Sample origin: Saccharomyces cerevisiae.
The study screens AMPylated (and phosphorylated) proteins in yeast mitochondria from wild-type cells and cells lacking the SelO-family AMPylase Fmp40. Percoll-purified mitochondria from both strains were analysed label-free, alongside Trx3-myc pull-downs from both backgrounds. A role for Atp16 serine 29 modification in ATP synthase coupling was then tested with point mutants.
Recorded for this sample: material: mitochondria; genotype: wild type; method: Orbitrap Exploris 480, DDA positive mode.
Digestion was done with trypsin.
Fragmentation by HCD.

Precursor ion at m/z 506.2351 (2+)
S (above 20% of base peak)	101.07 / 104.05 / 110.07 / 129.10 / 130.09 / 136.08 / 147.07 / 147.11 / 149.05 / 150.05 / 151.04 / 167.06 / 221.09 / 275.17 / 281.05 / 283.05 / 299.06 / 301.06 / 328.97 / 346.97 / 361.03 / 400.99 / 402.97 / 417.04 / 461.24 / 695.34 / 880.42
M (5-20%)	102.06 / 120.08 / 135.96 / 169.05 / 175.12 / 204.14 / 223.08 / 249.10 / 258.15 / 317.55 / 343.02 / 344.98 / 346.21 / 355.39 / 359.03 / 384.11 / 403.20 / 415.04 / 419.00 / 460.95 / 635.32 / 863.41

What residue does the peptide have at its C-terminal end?
K, lysine.

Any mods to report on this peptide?
Yes, it has deamidation on N6.

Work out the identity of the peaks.
147.11 y1 +K, 204.14 y2 +G, 275.17 y3 +A, 346.21 y4 +A, 461.24 y5 +N[+0.9840], 695.34 y7 +SF, 880.42 y9 +GQ, 129.10 y1-18, 130.09 y1-17, 258.15 y3-17, 403.20 y8-18^2+, 101.07 Imm-Q, 104.05 Imm-M, 120.08 Imm-F

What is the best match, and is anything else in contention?
MGQSFN[+0.9840]AAGK
Estimated confidence: 0.99
Close rivals: n/a

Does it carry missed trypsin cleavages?
None were missed.